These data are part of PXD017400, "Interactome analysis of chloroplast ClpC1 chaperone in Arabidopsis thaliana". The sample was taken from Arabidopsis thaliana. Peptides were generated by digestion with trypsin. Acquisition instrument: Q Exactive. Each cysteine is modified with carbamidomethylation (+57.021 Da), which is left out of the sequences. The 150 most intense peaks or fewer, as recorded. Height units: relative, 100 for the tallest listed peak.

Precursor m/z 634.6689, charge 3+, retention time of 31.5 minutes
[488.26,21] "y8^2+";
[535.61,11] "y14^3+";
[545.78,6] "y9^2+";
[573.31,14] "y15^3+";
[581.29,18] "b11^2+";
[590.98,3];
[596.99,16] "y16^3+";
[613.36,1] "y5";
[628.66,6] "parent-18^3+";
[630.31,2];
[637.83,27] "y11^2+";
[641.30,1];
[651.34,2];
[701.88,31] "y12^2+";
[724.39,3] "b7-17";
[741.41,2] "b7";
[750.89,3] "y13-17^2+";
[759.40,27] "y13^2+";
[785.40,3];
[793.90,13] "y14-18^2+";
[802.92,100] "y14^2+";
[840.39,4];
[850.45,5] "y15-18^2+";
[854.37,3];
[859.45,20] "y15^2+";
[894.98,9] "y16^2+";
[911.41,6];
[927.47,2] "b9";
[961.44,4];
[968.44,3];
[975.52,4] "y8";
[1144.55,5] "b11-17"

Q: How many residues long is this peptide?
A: Peptide length = 17 residues.

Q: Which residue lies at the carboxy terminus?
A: Arginine, written R.

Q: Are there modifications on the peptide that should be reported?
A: Yes. Modification entry: acetylation on the N-terminus.

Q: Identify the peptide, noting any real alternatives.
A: (+42.01)-AALSDKLADAYQNARPR 0.99